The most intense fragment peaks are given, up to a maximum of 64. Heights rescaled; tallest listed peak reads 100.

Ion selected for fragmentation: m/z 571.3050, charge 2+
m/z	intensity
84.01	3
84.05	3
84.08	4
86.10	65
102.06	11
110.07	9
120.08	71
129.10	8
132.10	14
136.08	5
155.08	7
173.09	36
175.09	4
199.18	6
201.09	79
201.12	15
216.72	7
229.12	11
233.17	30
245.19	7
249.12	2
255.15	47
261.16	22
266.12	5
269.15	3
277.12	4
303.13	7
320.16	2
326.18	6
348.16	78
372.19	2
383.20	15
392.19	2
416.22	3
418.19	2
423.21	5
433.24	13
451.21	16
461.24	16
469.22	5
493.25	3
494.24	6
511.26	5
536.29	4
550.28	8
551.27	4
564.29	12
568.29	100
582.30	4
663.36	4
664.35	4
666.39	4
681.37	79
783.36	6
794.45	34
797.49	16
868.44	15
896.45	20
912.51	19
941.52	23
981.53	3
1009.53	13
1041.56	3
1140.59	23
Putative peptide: AEFLIGQGAHV, probability 99%
Chemical formula: C52H80N14O15
Monoisotopic mass: 1140.5928 Da
Precursor error: +2.4 ppm
Explained intensity: 72%
Bond coverage: 8 of 10
Marked peaks:
84.01	3	unassigned
84.05	3	immonium E-H2O
84.08	4	unassigned
86.10	65	immonium L/I
102.06	11	immonium E
110.07	9	immonium H
120.08	71	immonium F
129.10	8	unassigned
132.10	14	unassigned
136.08	5	unassigned
155.08	7	unassigned
173.09	36	a2
175.09	4	unassigned
199.18	6	unassigned
201.09	79	b2
201.12	15	unassigned
216.72	7	unassigned
229.12	11	unassigned
233.17	30	internal FL-CO
245.19	7	unassigned
249.12	2	internal EF-CO
255.15	47	y2
261.16	22	internal FL
266.12	5	internal GAH
269.15	3	unassigned
277.12	4	internal EF
303.13	7	unassigned
320.16	2	a3
326.18	6	y3
348.16	78	b3
372.19	2	unassigned
383.20	15	y4
392.19	2	unassigned
416.22	3	unassigned
418.19	2	unassigned
423.21	5	unassigned
433.24	13	a4
451.21	16	unassigned
461.24	16	b4
469.22	5	unassigned
493.25	3	unassigned
494.24	6	y5-NH3
511.26	5	y5
536.29	4	unassigned
550.28	8	unassigned
551.27	4	unassigned
564.29	12	unassigned
568.29	100	y6
582.30	4	unassigned
663.36	4	unassigned
664.35	4	y7-NH3
666.39	4	unassigned
681.37	79	y7
783.36	6	unassigned
794.45	34	y8
797.49	16	unassigned
868.44	15	unassigned
896.45	20	unassigned
912.51	19	unassigned
941.52	23	y9
981.53	3	unassigned
1009.53	13	unassigned
1041.56	3	unassigned
1140.59	23	unassigned
Probably mixed in: VEDGPREILI [z=2] - 132.10 (y1); 229.12 (b2); 245.19 (y2); 783.36 (b7); 797.49 (y7); 896.45 (b8); 912.51 (y8); 1009.53 (b9); 1041.56 (y9)

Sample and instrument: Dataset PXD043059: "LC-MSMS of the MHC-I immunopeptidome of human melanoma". This one is from Homo sapiens. Experimental condition: extract: MHC class I immunoprecipitated peptides. These are peptides measured without any protease digest. What were the spectra measured on? orbitrap.